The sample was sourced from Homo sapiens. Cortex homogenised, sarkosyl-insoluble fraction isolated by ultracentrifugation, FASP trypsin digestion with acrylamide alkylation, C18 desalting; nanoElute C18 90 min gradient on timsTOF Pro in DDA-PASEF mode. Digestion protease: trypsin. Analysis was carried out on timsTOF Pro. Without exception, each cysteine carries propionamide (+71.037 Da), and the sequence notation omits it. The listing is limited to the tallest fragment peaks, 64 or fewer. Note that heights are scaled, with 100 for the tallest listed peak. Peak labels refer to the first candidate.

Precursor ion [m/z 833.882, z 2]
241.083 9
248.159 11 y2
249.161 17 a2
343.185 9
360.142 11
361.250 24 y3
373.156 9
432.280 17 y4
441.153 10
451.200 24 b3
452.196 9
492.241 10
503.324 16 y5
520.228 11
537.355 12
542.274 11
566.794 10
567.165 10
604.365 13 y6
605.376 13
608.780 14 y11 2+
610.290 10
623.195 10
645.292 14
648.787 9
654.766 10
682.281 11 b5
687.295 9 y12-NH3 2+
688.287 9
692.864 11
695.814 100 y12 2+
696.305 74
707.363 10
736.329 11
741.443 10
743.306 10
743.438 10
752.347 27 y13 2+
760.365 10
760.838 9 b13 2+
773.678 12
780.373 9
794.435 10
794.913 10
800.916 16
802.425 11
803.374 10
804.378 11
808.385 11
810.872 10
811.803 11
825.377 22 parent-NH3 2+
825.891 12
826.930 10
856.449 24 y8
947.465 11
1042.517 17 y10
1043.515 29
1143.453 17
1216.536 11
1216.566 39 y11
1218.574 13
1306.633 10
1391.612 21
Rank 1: YICCGEDHTAALTK
Chance of being right: 99%
Molecular formula: C70H111N19O24S2
Share of listed intensity explained: 40%
Backbone bonds with an ion: 12 of 13
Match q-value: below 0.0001
Source protein: Probable E3 ubiquitin-protein ligase HERC4 (HERC4, Q5GLZ8)
Position in protein: 246-259
Neutral mass: 1665.749 Da
Peptide ends: one end was not made by the enzyme